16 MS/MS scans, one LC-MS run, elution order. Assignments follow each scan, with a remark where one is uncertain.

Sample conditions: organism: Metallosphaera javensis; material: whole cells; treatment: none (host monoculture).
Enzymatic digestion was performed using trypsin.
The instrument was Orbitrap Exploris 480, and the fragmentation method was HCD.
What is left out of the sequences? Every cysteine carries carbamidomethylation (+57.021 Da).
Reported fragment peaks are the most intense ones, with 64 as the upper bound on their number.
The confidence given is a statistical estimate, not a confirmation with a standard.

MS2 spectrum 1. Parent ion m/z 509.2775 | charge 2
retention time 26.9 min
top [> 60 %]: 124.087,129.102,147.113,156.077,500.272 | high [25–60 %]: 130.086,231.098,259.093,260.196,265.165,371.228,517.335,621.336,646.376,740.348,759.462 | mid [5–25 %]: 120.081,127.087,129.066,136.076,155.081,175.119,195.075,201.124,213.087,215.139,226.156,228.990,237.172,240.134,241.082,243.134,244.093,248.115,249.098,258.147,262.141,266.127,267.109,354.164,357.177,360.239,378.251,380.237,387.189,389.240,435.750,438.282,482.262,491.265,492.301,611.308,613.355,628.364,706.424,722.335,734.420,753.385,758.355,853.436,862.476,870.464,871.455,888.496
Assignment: EELEKELK [firm]
Matched peaks: y1-H2O = 129.102, y1-NH3 = 130.086, y1 = 147.113, int. EL-CO = 215.139, a2 = 231.098, int. EK-H2O = 240.134, b2-H2O = 241.082, int. EL = 243.134, int. EK = 258.147, b2 = 259.093, y2 = 260.196, b3-H2O = 354.164, y3-H2O = 371.228, y6 2+ = 380.237, int. EKE = 387.189, y3 = 389.240, y7-H2O 2+ = 435.750, precursor-H2O 2+ = 500.272, y4 = 517.335, b5-H2O = 611.308, y5-H2O = 628.364, y5 = 646.376, b6-H2O = 740.348, b6 = 758.355, y6 = 759.462, b7-H2O = 853.436, b7 = 871.455, y7 = 888.496

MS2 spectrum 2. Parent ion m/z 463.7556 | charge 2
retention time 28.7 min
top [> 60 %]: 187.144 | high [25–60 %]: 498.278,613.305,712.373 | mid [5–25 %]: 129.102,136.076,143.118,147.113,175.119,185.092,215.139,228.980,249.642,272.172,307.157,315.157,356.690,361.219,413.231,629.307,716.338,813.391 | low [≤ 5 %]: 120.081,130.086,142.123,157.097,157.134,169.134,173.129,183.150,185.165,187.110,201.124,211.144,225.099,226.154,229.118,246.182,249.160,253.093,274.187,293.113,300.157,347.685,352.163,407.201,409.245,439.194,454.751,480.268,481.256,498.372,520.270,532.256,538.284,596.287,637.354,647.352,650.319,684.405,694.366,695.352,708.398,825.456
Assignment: TIVDHSVR [firm]
Matched peaks: y1 = 175.119, a2 = 187.144, b2 = 215.139, int. HS = 225.099, y4 2+ = 249.642, int. DH = 253.093, y2 = 274.187, y5 2+ = 307.157, y6-H2O 2+ = 347.685, int. VDH = 352.163, y6 2+ = 356.690, y3 = 361.219, y7 2+ = 413.231, int. VDHS = 439.194, precursor-H2O 2+ = 454.751, y4-H2O = 480.268, y4-NH3 = 481.256, y4 = 498.278, y5 = 613.305, y6-H2O = 694.366, y6-NH3 = 695.352, y6 = 712.373, y7 = 825.456

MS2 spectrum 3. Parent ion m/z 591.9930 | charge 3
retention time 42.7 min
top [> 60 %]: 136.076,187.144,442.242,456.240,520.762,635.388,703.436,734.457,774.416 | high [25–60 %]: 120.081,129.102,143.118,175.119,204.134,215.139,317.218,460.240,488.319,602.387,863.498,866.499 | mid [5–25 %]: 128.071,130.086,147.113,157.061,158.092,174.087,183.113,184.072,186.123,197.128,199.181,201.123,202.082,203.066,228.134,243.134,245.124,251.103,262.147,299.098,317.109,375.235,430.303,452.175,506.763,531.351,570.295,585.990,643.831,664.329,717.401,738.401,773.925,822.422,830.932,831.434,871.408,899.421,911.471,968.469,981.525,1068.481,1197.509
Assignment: LNAK(me)FEGHEVFLLSR [fair]; alternatively LNAKFE(me)GHEVFLLSR [speculative]
Positional isomers that this scan does not fully resolve.
Matched peaks (best match): F immonium = 120.081, y1-NH3 = 158.092, y1 = 175.119, int. LS-H2O = 183.113, int. LS = 201.123, b2 = 228.134, y2-NH3 = 245.124, y3 = 375.235, b8 2+ = 456.240, y4 = 488.319, b9 2+ = 520.762, b10 2+ = 570.295, precursor-H2O 3+ = 585.990, y5 = 635.388, b11 2+ = 643.831, y6 = 734.457, y12 2+ = 738.401, y13 2+ = 773.925, b7 = 774.416, y7 = 863.498, b8 = 911.471

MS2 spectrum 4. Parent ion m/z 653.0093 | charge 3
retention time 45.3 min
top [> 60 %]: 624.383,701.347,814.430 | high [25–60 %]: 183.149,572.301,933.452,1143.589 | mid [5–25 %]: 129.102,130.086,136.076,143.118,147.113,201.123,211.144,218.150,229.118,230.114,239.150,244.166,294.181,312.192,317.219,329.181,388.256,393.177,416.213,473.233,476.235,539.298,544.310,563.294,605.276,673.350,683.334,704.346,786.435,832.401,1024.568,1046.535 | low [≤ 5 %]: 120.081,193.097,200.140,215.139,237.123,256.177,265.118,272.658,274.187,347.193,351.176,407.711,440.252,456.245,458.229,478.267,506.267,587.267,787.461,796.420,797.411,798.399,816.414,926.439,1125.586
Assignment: VKGDGTE(me)IPITQVEEEAK [tentative]; alternatively VKGD(me)GTEIPITQVEEEAK [speculative]; alternatively VK(me)GDGTEIPITQVEEEAK [speculative]
Positional isomers that this scan does not fully resolve.
Matched peaks (best match): y1-H2O = 129.102, y1-NH3 = 130.086, y1 = 147.113, y2-H2O = 200.140, y2-NH3 = 201.123, b2-NH3 = 211.144, int. IT = 215.139, y2 = 218.150, int. VE = 229.118, int. TQ = 230.114, int. PIT-H2O = 294.181, int. PIT = 312.192, y3-H2O = 329.181, y3 = 347.193, b7 2+ = 351.176, int. PITQ = 440.252, b9 2+ = 456.245, y4-H2O = 458.229, y4 = 476.235, y10-H2O 2+ = 563.294, y10 2+ = 572.301, y5-H2O = 587.267, y5 = 605.276, a7 = 673.350, b7-H2O = 683.334, b7 = 701.347, y6 = 704.346, a8 = 786.435, b8-H2O = 796.420, b8-NH3 = 797.411, b8 = 814.430, y7 = 832.401, y8 = 933.452, b10 = 1024.568, y9 = 1046.535, y10-H2O = 1125.586, y10 = 1143.589

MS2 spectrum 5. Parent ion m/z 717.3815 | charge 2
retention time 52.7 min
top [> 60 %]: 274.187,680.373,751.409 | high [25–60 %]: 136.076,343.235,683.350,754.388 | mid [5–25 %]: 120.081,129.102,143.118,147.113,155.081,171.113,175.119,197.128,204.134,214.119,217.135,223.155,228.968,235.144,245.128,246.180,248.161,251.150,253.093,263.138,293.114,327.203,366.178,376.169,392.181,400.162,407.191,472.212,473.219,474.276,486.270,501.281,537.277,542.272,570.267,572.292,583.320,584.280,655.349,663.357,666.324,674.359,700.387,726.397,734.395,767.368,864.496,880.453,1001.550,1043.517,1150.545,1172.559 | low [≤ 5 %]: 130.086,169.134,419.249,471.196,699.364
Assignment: VAFDHLAPPPDVR [firm]
Matched peaks: F immonium = 120.081, a2 = 143.118, b2 = 171.113, y1 = 175.119, int. HL-CO = 223.155, int. HL = 251.150, int. DH = 253.093, y2 = 274.187, int. DHL = 366.178, int. FDH = 400.162, int. PPPD = 407.191, int. AFDH = 471.196, y4 = 486.270, y9 2+ = 501.281, a5 = 542.272, b5 = 570.267, y5 = 583.320, y6 = 680.373, b6 = 683.350, a7 = 726.397, y7 = 751.409, b7 = 754.388, y8 = 864.496, y9 = 1001.550

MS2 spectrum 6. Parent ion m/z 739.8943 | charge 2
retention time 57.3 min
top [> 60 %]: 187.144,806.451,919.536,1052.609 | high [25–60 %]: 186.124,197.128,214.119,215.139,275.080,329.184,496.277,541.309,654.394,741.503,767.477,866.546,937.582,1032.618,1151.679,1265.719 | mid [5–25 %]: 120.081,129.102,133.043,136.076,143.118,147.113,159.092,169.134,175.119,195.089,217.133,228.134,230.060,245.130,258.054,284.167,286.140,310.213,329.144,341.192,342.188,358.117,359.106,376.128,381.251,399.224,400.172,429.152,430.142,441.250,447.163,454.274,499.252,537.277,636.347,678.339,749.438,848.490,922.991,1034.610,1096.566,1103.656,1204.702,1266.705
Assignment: none found

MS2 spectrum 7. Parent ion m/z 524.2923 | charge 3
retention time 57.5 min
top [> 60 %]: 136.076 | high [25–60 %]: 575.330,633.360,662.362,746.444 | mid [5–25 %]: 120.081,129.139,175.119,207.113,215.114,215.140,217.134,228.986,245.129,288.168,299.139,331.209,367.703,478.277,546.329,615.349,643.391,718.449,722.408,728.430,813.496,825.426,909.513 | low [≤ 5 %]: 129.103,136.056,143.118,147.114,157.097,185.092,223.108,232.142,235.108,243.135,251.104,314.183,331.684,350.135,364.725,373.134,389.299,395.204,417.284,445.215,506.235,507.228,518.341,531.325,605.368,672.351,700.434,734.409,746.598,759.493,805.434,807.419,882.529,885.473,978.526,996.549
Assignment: K(me)FLE(me)SLYSPFVGR [fair]
Matched peaks: F immonium = 120.081, int. VG-CO = 129.103, Y immonium = 136.076, int. VG = 157.097, y1 = 175.119, int. SP = 185.092, y2-NH3 = 215.114, int. PF-CO = 217.134, int. YS-CO = 223.108, y2 = 232.142, int. PF = 245.129, int. YS = 251.104, y5 2+ = 288.168, y3-NH3 = 314.183, y3 = 331.209, y6 2+ = 331.684, y4 = 478.277, b4 = 546.329, y5 = 575.330, a5 = 605.368, b5-H2O = 615.349, b5 = 633.360, y6 = 662.362, a6 = 718.449, b6-H2O = 728.430, b6 = 746.444, y7-H2O = 807.419, y7 = 825.426, b7 = 909.513, b8-H2O = 978.526, b8 = 996.549

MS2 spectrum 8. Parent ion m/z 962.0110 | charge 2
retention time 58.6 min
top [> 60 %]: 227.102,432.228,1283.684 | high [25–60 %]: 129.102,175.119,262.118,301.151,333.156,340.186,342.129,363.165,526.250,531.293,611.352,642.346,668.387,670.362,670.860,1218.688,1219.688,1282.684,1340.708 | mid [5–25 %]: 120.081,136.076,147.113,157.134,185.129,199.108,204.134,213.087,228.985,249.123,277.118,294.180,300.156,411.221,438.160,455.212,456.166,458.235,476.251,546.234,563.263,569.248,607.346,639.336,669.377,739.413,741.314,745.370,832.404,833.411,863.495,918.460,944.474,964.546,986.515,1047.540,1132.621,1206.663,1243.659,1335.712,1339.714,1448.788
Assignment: AIDPELPTVM(ox)VAGPPNVGK at M+2 [good]
Matched peaks: y1-H2O = 129.102, y1 = 147.113, a2 = 157.134, b2 = 185.129, y2 = 204.134, b3 = 300.156, b5 = 526.250, y6 = 611.352, b6 = 639.336, y8 = 739.413, y13-CH4SO = 1218.688, y13-CH4SO iso1 = 1219.688, y13 = 1282.684, y13 iso1 = 1283.684

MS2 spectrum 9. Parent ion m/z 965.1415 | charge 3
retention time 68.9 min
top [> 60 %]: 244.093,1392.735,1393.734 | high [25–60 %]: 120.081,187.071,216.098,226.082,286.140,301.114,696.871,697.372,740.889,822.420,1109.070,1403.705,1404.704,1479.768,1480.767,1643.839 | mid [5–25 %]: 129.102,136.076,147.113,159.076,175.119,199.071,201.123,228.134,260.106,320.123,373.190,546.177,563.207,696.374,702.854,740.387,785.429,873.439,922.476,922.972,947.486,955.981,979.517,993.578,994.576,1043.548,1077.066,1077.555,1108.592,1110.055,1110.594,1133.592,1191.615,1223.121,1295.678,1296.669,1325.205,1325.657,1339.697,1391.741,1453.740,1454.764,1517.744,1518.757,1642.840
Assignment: NEGFDVMQIINLNPYDKDHAM(ox)VLAK at M+2 [fair]; alternatively NEGFDVMQIIN(deam)LNPYDKDHAM(ox)VLAK at M+1 [speculative]
A deamidated peptide is hard to tell from a heavier isotope of the unmodified one.
Matched peaks (best match): F immonium = 120.081, y1-H2O = 129.102, Y immonium = 136.076, y1 = 147.113, y2-NH3 = 201.123, a2 = 216.098, b2-H2O = 226.082, b2 = 244.093, b3 = 301.114, int. GFD = 320.123, int. MQI = 373.190, b5-NH3 = 546.177, b5 = 563.207, y7 = 785.429, y12-CH4SO = 1339.697, y12 = 1403.705, y12 iso1 = 1404.704, y13-CH4SO = 1453.740, y13 = 1517.744, y13 iso1 = 1518.757

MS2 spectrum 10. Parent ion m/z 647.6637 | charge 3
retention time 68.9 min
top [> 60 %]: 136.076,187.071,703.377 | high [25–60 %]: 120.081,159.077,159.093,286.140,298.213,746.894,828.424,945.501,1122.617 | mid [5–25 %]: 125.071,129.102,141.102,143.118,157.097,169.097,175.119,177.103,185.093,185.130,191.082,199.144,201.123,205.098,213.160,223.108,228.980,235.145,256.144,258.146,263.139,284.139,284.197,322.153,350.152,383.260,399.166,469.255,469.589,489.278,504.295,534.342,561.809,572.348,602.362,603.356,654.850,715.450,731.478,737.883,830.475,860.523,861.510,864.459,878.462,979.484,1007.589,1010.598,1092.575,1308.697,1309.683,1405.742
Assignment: DAVYSPWEYESALK(me)LR [speculative]; alternatively DAVYSPWE(me)YESALKLR [speculative]; alternatively DAVYSPWEYE(me)SALKLR [speculative]
Positional isomers that this scan does not fully resolve.
Matched peaks (best match): Y immonium = 136.076, int. SP-CO = 157.097, a2 = 159.077, W immonium = 159.093, y1 = 175.119, int. SP = 185.093, int. AL = 185.130, b2 = 187.071, int. VY-CO = 235.145, int. PW-CO = 256.144, a3 = 258.146, int. VY = 263.139, int. PW = 284.139, b3 = 286.140, y9 2+ = 561.809, y10 2+ = 654.850, y11 2+ = 703.377, y12-H2O 2+ = 737.883, y12 2+ = 746.894, y13 2+ = 828.424, y9 = 1122.617, y10 = 1308.697, y11 = 1405.742

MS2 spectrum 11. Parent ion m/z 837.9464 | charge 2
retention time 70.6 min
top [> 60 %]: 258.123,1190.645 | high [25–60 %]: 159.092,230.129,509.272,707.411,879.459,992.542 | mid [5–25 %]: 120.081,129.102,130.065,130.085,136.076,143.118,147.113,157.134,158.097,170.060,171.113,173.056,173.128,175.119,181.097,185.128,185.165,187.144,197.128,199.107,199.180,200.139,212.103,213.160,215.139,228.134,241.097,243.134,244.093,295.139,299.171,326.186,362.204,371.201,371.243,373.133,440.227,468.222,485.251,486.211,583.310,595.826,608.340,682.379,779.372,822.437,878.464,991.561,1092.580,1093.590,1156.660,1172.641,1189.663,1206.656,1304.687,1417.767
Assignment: WAINPTLGN(deam)VVFGSAK [firm]
Matched peaks: F immonium = 120.081, y1-H2O = 129.102, y1-NH3 = 130.085, int. LG-CO = 143.118, y1 = 147.113, int. AI-CO = 157.134, W immonium = 159.092, int. LG = 171.113, int. GN(deam) = 173.056, int. PT-H2O = 181.097, int. AI = 185.128, int. TL-CO = 187.144, int. TL-H2O = 197.128, int. PT = 199.107, y2-H2O = 200.139, int. NP = 212.103, int. TL = 215.139, int. IN = 228.134, a2 = 230.129, b2 = 258.123, int. AIN = 299.171, y4 = 362.204, b4-NH3 = 468.222, b4 = 485.251, y5 = 509.272, int. PTLGN(deam)V = 583.310, y12 2+ = 595.826, y6 = 608.340, y7 = 707.411, y8 = 822.437, y9 = 879.459, y10 = 992.542, y11 = 1093.590, y12-H2O = 1172.641, y12 = 1190.645, y13 = 1304.687, y14 = 1417.767

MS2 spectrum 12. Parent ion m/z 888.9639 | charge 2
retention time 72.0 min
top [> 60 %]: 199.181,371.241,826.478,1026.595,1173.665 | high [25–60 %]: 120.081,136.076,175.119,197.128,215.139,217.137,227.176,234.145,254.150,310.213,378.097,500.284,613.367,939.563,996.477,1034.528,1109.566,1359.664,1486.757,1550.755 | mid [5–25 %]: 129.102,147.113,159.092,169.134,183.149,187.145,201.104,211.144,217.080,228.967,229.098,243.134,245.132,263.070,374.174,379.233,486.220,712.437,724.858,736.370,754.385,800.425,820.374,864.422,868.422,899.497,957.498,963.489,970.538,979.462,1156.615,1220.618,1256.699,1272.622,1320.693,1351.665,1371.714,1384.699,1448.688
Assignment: none found

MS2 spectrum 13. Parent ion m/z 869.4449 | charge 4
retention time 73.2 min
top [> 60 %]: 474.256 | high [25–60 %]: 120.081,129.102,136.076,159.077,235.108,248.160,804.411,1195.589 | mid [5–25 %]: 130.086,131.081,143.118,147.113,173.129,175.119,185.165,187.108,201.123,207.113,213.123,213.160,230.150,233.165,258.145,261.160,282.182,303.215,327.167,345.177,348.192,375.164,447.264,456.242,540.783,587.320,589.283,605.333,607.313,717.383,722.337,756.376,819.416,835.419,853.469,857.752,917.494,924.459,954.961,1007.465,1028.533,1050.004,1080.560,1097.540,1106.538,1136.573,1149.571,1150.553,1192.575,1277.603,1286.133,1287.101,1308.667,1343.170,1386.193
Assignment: unassigned

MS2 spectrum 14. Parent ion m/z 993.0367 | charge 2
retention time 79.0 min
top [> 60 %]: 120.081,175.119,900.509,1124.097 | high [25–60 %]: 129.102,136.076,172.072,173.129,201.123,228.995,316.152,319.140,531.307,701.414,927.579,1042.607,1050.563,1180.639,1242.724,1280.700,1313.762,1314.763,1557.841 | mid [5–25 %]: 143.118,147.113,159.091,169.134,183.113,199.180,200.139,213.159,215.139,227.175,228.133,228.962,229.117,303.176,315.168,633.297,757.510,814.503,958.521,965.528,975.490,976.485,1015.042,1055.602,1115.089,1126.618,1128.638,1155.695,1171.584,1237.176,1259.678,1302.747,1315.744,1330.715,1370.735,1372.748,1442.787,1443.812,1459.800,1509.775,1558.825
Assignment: SLNLN(deam)EASLDLLGIWVAR [good]; alternatively SLN(deam)LNEASLDLLGIWVAR [speculative]
Positional isomers that this scan does not fully resolve.
Matched peaks (best match): W immonium = 159.091, a2 = 173.129, y1 = 175.119, b2-H2O = 183.113, b2 = 201.123, b3 = 315.168, int. SLD = 316.152, y4 = 531.307, y6 = 701.414, y7 = 814.503, y8 = 927.579, y9 = 1042.607, y10 = 1155.695, b11 = 1171.584, y11 = 1242.724, y12 = 1313.762, y12 iso1 = 1314.763, y13 = 1442.787, y14 = 1557.841

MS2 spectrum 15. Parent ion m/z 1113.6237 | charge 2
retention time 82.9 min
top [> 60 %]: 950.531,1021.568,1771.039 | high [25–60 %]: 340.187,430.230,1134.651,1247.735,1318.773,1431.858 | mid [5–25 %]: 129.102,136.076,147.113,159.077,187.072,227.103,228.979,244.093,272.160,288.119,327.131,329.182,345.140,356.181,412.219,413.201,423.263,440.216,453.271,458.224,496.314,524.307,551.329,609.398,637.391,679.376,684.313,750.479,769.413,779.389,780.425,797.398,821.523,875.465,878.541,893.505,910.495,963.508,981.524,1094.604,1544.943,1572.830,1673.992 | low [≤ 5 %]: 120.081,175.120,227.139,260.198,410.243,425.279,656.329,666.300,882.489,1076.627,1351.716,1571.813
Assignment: NLSLILGYSSVVAMITGFLAR at M+1 [speculative]; alternatively KGIEETLRYLENGHNVILK [speculative]
Another sequence also explains some of the peaks.
Matched peaks (best match): F immonium = 120.081, Y immonium = 136.076, y1 = 175.120, b4-H2O = 410.243, b5-NH3 = 524.307, b6-NH3 = 637.391, y13 = 1351.716, y15 = 1571.813

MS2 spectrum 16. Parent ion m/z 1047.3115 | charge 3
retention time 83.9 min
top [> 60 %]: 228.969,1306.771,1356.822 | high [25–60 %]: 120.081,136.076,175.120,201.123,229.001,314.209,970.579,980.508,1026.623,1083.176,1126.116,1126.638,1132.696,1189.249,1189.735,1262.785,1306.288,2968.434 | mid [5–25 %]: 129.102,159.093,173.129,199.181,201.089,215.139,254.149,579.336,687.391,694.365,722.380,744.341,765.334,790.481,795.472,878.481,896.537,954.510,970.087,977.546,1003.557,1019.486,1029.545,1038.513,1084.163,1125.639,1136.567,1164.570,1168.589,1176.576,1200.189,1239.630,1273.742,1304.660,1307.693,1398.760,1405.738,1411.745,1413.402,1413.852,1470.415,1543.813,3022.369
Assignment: SLILTSFLVLIFVLAIGGLSALRATPIPSR at M+1 [good]
Matched peaks: F immonium = 120.081, a2 = 173.129, y1 = 175.120, b2 = 201.123, b3 = 314.209, y16 2+ = 790.481, y18 2+ = 896.537, y19 2+ = 970.087, y20 2+ = 1026.623, y21 2+ = 1083.176, y22 2+ = 1132.696, y23 2+ = 1189.249, y24 2+ = 1262.785, y25 2+ = 1306.288, y26 2+ = 1356.822